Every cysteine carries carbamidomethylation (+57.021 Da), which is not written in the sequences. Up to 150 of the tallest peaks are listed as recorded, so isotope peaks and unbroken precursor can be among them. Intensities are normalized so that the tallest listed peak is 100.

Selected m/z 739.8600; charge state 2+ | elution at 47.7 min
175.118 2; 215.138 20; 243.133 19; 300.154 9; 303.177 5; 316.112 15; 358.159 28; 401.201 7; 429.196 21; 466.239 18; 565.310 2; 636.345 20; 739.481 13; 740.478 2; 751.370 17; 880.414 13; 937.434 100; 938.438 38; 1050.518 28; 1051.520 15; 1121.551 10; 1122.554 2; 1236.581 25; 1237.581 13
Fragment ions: y_1 175.118 | a_2 215.138 | b_2 243.133 | ELG internal 300.154 | y_3 303.177 | b_3 358.159 | y_4 466.239 | y_5 565.310 | y_6 636.345 | y_11 1121.551 | y_11 iso1 1122.554 | y_12 1236.581 | y_12 iso1 1237.581
Candidate: IEDELGDAAVYAGR (prob. 0.98)
Modified residues: none; Theoretical neutral mass: 1477.7049 Da; Precursor error: +0.4 ppm; Backbone bonds with an ion: 7 of 13; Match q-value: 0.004

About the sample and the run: Ancient human dental calculus from Bronze and Iron Age burials was analysed by shotgun proteomics to detect dietary (dairy) proteins and their animal sources over time. Samples span the Early Bronze Age to the Late Iron Age, and some individuals were extracted twice with different protocols. Conditions of this sample: organism: Homo sapiens; material: dental calculus (ancient). Proteins were cut into peptides with trypsin. Acquisition instrument: Q Exactive HF.